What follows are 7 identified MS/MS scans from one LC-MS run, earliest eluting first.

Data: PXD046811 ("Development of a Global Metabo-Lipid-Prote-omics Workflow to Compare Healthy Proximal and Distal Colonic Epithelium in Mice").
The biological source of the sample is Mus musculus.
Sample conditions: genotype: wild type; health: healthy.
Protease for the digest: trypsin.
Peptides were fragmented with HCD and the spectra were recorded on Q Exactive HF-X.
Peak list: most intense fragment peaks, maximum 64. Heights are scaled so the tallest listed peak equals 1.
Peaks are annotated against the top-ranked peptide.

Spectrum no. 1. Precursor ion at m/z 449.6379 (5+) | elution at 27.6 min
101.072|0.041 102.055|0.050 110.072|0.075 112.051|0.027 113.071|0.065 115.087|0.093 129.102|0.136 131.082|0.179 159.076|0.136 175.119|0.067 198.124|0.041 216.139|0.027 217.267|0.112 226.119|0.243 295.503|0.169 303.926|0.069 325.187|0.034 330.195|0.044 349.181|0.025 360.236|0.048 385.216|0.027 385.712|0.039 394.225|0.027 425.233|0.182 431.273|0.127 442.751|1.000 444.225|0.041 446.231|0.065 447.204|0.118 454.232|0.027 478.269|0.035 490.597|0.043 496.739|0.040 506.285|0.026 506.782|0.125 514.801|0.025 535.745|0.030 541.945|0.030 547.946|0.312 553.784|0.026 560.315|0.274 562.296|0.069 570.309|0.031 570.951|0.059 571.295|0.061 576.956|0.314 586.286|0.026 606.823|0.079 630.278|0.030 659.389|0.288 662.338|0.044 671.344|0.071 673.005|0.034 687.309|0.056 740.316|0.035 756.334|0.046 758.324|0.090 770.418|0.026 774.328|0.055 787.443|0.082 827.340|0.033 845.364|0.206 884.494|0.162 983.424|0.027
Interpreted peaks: 175.12 = y1 +R | 756.33 = y7 | 447.20 = y8²⁺ +H | 496.74 = y9²⁺ +V | 444.23 = y12³⁺ +PQI | 673.01 = y19³⁺ | 506.29 = b10²⁺ | 570.31 = b11²⁺ +Q | 446.23 = precursor-NH3⁵⁺ | 101.07 = Imm-Q | 110.07 = Imm-H
Likeliest peptide: KVTSRPSSAPQIVHGNDHASR - strong, 90%
Modifications: none
Cleavages seen: 8 of 20
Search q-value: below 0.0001

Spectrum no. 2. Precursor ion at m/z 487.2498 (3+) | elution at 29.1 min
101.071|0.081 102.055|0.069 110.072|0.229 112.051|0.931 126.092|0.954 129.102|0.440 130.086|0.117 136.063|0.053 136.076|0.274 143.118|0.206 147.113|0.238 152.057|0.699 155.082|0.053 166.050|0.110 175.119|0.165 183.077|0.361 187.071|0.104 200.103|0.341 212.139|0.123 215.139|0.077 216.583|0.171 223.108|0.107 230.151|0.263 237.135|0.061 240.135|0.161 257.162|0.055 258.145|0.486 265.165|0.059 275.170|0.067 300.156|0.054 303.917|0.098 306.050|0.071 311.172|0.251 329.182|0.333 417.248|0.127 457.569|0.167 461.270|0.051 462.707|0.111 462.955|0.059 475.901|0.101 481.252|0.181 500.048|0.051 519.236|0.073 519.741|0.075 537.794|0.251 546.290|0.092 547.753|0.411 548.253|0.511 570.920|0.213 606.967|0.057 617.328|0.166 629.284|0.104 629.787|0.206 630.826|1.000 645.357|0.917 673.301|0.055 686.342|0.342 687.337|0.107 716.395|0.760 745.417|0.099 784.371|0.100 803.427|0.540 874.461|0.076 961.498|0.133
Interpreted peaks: 147.11 = y1 +K | 275.17 = y2 +Q | 417.25 = y4 +AA | 546.29 = y5 +E | 617.33 = y6 +A | 745.42 = y7 +K | 874.46 = y8 +E | 961.50 = y9 +S | 481.25 = y9²⁺ | 537.79 = y10²⁺ +L | 630.83 = y12²⁺ +GE | 200.10 = b2 +AQ | 129.10 = y1-H2O | 130.09 = y1-NH3 | 257.16 = y2-H2O | 258.15 = y2-NH3 | 329.18 = y3-NH3 | 686.34 = y13-NH3²⁺ | 183.08 = b2-NH3 | 300.16 = GEL internal | 101.07 = Imm-Q | 102.06 = Imm-E
Likeliest peptide: AQGELSEKAEAAQK - very strong, 99%
Modifications: none
Cleavages seen: 10 of 13
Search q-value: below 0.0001

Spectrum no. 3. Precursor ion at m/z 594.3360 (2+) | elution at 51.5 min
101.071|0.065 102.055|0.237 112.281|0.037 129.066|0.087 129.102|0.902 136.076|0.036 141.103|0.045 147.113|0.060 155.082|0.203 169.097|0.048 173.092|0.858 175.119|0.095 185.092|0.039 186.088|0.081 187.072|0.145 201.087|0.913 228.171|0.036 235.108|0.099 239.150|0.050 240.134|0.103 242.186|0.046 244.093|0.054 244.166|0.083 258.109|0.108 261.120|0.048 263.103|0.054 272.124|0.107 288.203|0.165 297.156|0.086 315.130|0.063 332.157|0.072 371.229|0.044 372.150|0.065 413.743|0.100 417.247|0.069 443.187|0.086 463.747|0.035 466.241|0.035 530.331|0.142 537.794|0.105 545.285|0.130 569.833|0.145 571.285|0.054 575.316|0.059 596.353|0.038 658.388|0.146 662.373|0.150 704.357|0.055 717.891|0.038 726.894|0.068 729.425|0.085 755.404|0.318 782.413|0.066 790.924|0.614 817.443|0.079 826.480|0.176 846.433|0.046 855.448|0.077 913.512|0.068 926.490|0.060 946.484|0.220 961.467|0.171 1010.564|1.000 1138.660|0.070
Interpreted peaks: 175.12 = y1 +R | 575.32 = y5 | 704.36 = y6 +E | 817.44 = y7 +L | 946.48 = y8 +E | 537.79 = y9²⁺ +K | 242.19 = b2 +IK | 371.23 = b3 +E | 102.06 = Imm-E
Likeliest peptide: IKELEAIESR - strong, 90%
Modifications: none
Cleavages seen: 6 of 9
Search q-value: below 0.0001
Likely interfering peptide: AEAGEGQKPSPAQLELR/3 at m/z 594.31, with 201.09 = b2 | 272.12 = b3 | 288.20 = y2 | 417.25 = y3 | 530.33 = y4 | 658.39 = y5 | 729.43 = y6 | 826.48 = y7 | 913.51 = y8 | 1010.56 = y9 | 1138.66 = y10

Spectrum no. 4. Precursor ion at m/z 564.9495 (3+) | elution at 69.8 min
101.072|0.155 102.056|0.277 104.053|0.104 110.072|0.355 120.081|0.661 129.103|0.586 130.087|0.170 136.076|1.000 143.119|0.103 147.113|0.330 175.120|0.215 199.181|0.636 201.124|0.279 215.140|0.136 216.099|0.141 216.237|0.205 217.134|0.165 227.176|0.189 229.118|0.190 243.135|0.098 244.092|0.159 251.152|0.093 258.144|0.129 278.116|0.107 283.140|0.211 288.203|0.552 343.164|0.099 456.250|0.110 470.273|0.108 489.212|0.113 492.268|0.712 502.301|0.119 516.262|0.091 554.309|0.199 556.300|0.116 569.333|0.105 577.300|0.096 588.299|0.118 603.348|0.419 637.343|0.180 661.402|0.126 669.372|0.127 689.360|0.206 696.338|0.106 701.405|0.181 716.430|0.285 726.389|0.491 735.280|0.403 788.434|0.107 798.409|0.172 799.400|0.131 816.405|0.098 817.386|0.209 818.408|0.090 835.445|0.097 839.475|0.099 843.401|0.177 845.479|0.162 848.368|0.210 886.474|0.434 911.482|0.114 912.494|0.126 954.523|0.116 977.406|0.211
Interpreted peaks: 147.11 = y1 +K | 603.35 = y5 | 716.43 = y6 +I | 845.48 = y7 +E | 489.21 = b4 | 735.28 = b6 +MD | 848.37 = b7 +L | 977.41 = b8 +E | 129.10 = y1-H2O | 130.09 = y1-NH3 | 258.14 = y2-NH3 | 101.07 = Imm-Q | 102.06 = Imm-E | 104.05 = Imm-M
Likeliest peptide: KC(+57.02)EAMDLEISQLQK - strong, 90%
Modifications: carbamidomethylation on C2
Cleavages seen: 6 of 13
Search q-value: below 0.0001
Likely interfering peptide: IINEVKPTEIYNLGAQSHVK/4 at m/z 564.06, with 227.18 = b2 | 470.27 = y4 | 569.33 = b5 | 669.37 = y6 | 726.39 = y7 | 839.48 = y8

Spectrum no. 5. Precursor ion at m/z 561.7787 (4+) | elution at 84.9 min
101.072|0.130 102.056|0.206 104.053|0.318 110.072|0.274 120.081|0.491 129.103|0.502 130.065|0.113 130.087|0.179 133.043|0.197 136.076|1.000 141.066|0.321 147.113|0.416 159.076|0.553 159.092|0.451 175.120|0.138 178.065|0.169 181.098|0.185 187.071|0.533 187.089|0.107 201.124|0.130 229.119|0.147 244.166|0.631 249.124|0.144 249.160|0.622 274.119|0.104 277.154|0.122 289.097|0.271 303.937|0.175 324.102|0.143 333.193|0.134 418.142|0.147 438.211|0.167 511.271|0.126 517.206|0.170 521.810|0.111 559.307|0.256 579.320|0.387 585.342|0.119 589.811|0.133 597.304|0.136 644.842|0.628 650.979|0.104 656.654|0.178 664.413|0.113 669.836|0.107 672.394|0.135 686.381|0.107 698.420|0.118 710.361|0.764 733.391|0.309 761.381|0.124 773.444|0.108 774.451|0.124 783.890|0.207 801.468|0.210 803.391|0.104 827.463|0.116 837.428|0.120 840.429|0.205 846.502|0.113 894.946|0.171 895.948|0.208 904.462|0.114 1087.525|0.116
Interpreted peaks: 147.11 = y1 +K | 333.19 = y2 +W | 1087.53 = y8 | 783.89 = y12²⁺ | 840.43 = y13²⁺ +I | 904.46 = y14²⁺ +Q | 656.65 = y15³⁺ +C(+57.02) | 277.15 = b2 +IY | 129.10 = y1-H2O | 130.09 = y1-NH3 | 895.95 = y14-NH3²⁺ | 249.16 = a2 | 101.07 = Imm-Q | 104.05 = Imm-M | 110.07 = Imm-H | 133.04 = Imm-C(cam) | 136.08 = Imm-Y | 159.09 = Imm-W
Likeliest peptide: IYC(+57.02)QITQHLLQNHMMWK - strong, 90%
Modifications: carbamidomethylation on C3
Cleavages seen: 7 of 16
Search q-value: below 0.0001

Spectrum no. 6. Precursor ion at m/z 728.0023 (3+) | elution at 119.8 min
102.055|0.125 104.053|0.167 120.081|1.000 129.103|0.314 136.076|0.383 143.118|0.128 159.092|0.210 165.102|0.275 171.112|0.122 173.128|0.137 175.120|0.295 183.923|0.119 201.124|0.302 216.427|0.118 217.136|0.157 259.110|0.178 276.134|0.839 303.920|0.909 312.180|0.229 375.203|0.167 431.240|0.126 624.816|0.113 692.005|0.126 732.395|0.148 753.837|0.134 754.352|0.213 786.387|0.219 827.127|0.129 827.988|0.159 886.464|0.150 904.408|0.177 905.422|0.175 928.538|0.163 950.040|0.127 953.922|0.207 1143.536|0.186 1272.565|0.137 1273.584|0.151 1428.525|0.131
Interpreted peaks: 175.12 = y1 +R | 312.18 = y2 +H | 786.39 = y6 | 1143.54 = y9 +EEV | 1272.57 = y10 +E | 753.84 = y12²⁺ +YA | 904.41 = y14²⁺ +WD | 953.92 = y15²⁺ +V | 276.13 = b2 +FQ | 375.20 = b3 +V | 259.11 = b2-NH3 | 102.06 = Imm-E | 104.05 = Imm-M | 120.08 = Imm-F | 136.08 = Imm-Y | 159.09 = Imm-W
Likeliest peptide: FQVWDYAEEEVETMLHR - very strong, 99%
Modifications: none
Cleavages seen: 8 of 16
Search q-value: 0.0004

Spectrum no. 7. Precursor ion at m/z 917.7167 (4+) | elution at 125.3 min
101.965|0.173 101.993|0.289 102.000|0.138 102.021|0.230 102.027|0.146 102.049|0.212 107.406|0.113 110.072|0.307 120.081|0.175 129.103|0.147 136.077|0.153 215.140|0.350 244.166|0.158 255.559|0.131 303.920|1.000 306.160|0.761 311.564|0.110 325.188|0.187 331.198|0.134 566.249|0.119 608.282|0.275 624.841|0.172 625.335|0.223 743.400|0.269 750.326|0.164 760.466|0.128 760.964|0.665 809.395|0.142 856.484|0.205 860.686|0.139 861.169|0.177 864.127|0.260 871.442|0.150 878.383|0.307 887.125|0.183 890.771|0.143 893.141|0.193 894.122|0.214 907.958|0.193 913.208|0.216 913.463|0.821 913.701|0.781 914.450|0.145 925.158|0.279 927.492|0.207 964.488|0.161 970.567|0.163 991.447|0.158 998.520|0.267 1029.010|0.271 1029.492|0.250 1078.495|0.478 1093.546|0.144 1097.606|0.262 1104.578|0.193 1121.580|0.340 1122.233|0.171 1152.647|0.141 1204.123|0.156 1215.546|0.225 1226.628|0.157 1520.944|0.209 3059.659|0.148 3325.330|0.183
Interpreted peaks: 306.16 = y2 +MR | 750.33 = y6 | 878.38 = y7 +Q | 991.45 = y8 +I | 1078.50 = y9 +S | 1215.55 = y10 +H | 608.28 = y10²⁺ | 907.96 = y15²⁺ | 964.49 = y16²⁺ +I | 1029.01 = y17²⁺ +E | 890.77 = y22³⁺ | 914.45 = y23³⁺ +A | 860.69 = y30⁴⁺ | 927.49 = b9 | 998.52 = b10 +A | 1097.61 = b11 +V | 1226.63 = b12 +E | 864.13 = b23³⁺ | 893.14 = b24³⁺ +S | 1121.58 = b30³⁺ | 913.21 = precursor-H2O⁴⁺ | 913.46 = precursor-NH3⁴⁺ | 110.07 = Imm-H
Likeliest peptide: VEALRDAATAVEQEKEILLEMIHSIQNSQDMR - strong, 90%
Modifications: none
Cleavages seen: 14 of 31
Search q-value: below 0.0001